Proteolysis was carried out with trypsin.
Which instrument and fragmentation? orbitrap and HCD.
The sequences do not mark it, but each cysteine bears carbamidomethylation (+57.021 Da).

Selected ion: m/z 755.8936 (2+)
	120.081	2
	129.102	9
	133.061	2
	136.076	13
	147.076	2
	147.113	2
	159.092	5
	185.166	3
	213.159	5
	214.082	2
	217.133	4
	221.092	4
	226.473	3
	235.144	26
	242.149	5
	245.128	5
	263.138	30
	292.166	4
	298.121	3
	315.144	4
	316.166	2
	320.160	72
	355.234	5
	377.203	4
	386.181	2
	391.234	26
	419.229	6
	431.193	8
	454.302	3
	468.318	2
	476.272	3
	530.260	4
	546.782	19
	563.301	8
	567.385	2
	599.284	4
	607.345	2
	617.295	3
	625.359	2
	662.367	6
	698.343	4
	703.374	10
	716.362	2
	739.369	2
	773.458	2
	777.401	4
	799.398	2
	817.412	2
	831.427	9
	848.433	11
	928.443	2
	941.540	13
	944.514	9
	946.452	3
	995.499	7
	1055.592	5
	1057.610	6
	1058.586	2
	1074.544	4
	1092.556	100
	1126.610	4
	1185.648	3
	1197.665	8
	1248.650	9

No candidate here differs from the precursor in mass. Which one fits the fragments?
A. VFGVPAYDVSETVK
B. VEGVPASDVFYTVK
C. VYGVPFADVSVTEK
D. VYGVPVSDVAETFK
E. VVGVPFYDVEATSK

Option C.

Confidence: firm, 99%
Identified fragments: 1092.556 y10+, 320.160 b3+, 263.138 b2+, 235.144 a2+, 391.234 a4+, 546.782 y10++, 136.076 immonium Y, 848.433 y8+, 129.102 y1-H2O+, 1248.650 y12+, 431.193 int. PFAD, 563.301 y5+, 995.499 y9+, 662.367 y6+, 419.229 b4+, 245.128 b2-H2O+, 530.260 int. PFADV, 777.401 y7+, 221.092 int. YG, 377.203 y3+, 1074.544 y10-H2O+, 292.166 a3+, 617.295 int. PFADVS, 476.272 y4+, 316.166 int. PFA, 147.113 y1+, 120.081 immonium F